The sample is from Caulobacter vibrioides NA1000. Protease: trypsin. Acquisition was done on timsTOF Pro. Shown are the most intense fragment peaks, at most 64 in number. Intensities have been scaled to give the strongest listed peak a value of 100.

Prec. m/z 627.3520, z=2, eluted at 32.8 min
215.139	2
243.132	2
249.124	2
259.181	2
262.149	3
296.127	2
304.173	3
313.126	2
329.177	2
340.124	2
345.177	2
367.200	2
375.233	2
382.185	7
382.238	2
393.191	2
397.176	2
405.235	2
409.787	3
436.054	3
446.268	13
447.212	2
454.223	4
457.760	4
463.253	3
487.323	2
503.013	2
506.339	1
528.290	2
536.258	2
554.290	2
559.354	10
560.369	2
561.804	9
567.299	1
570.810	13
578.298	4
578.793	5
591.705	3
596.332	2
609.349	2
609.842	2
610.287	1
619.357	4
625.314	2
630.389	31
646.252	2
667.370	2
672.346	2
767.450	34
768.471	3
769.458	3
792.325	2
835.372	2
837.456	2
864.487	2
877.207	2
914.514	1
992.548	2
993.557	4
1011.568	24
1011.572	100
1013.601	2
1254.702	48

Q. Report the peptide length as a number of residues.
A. The peptide has 11 residues.

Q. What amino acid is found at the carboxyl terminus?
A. R, that is, arginine.

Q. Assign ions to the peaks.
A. [(262.149, "y(2)"), (375.233, "y(3)"), (446.268, "y(4)"), (559.354, "y(5)"), (630.389, "y(6)"), (767.450, "y(7)"), (914.514, "y(8)"), (457.760, "y(8)^2+"), (1011.572, "y(9)"), (570.810, "y(10)^2+"), (243.132, "b(2)"), (992.548, "b(9)"), (993.557, "y(9)-H2O"), (561.804, "y(10)-H2O^2+"), (215.139, "a(2)"), (382.185, "internal PFH")]

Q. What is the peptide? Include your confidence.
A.
* IEPFHAIAISR 0.99

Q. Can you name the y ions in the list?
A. y2, y3, y4, y5, y6, y7, y8, y9 and y10.

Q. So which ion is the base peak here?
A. The identity of the m/z 1011.572 peak is y(9): the last 9 residues (PFHAIAISR), charge 1+.

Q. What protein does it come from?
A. Aminotransferase (CCNA_02539, A0A0H3CCD5), residues 5 to 15.

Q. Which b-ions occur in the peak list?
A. b2 and b9.